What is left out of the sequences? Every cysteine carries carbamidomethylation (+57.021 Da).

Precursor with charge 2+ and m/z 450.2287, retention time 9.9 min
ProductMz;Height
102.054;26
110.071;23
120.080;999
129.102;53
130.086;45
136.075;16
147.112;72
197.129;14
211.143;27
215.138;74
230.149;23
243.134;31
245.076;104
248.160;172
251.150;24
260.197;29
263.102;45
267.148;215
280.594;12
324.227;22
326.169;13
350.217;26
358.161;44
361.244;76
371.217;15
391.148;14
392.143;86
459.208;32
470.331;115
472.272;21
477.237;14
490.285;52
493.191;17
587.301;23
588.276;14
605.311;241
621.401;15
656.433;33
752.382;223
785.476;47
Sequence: FFDELTK
Confidence: confident, 99%
Modified residues: none | Calculated mass: 898.4436 Da | Intensity explained: 85% | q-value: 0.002 | Measured neutral mass: 898.443 Da
Identified fragments: 147.112: y1+, 248.160: y2+, 361.244: y3+, 490.285: y4+, 605.311: y5+, 752.382: y6+, 129.102: y1-H2O+, 130.086: y1-NH3+, 230.149: y2-H2O+, 472.272: y4-H2O+, 587.301: y5-H2O+, 267.148: a2+, 197.129: int. LT-H2O, 215.138: int. LT, 243.134: int. EL, 245.076: int. DE, 263.102: int. FD, 358.161: int. DEL, 392.143: int. FDE, 459.208: int. DELT, 102.054: Imm-E, 120.080: Imm-F

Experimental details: Proteins were cut into peptides with trypsin. The data come from Orbitrap Fusion Lumos.